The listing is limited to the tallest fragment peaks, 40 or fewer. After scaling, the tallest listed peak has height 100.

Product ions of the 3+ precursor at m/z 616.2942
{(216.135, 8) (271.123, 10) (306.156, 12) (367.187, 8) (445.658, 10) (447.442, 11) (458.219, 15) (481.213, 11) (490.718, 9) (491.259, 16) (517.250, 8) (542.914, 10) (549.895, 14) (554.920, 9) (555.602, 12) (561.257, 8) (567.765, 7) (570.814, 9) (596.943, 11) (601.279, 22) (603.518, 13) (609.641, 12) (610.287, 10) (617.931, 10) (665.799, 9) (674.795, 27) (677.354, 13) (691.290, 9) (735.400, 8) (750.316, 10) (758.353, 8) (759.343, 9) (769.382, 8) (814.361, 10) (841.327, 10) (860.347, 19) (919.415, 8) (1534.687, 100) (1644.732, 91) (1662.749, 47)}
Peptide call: ALQWFDKVDESYMSK
Chance of being right: 0.90
Alternatives: none
PTMs: none | Elemental formula: C84H123N19O26S | Monoisotopic mass: 1845.8607 Da | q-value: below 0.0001 | Observed mass: 1845.861 Da | Order taken from the database: A1-L2, D6-K15
Interpreted peaks: y10++ (601.279) | y11++ (674.795) | y12+ (1534.687) | y13+ (1662.749) | y13+++ (554.920) | y2-H2O+ (216.135) | y7-H2O+ (841.327) | y11-H2O++ (665.799) | y12-NH3++ (759.343) | y13-H2O+ (1644.732) | precursor-H2O+++ (610.287)

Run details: Derived from Flavobacterium johnsoniae. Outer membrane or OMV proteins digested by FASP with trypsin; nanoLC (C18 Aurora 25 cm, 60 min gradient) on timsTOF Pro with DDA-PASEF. Experimental condition: medium: CYE medium. Digestion of the proteins employed trypsin. Instrument used: timsTOF Pro.